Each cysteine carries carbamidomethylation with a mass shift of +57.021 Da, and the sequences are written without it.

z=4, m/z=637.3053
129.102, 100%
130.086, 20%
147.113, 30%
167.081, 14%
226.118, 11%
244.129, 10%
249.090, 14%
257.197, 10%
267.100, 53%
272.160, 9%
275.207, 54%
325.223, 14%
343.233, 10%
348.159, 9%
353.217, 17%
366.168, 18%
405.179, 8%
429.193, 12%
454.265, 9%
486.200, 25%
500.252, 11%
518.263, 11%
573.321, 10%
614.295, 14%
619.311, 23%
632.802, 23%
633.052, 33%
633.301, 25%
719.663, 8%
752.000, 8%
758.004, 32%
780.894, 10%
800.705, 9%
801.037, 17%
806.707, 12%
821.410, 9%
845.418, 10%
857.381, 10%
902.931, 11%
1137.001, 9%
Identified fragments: 147.113 -> y1 | 275.207 -> y2 | 780.894 -> y12^2+ | 845.418 -> y13^2+ | 902.931 -> y14^2+ | 486.200 -> b4 | 614.295 -> b5 | 857.381 -> b7 | 429.193 -> b7^2+ | 719.663 -> b17^3+ | 758.004 -> b18^3+ | 800.705 -> b19^3+ | 129.102 -> y1-18 | 130.086 -> y1-17 | 257.197 -> y2-18 | 632.802 -> prec-18^4+ | 633.052 -> prec-17^4+ | 244.129 -> int(KD) | 633.301 -> prec-17^4+ isotope | 801.037 -> b19^3+ isotope
Assignment: [Gln->pyro-Glu]-QMKDKQDEEQRLKEEEEDKK [90%]
Mods: cyclisation to pyroglutamate on the N-terminus; Explained intensity: 62%; Bonds covered: 8 of 19; Precursor neutral mass: 2545.192 Da

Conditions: The material is from Homo sapiens. The sample: clinical group: histologically normal; time: fetal; material: liver; extract: basic reversed-phase peptide fractionation; method: basic reversed-phase fractionation, LTQ Orbitrap Elite; fraction: 22. Peptides were produced with trypsin as the protease. Tandem mass spectra were obtained by HCD.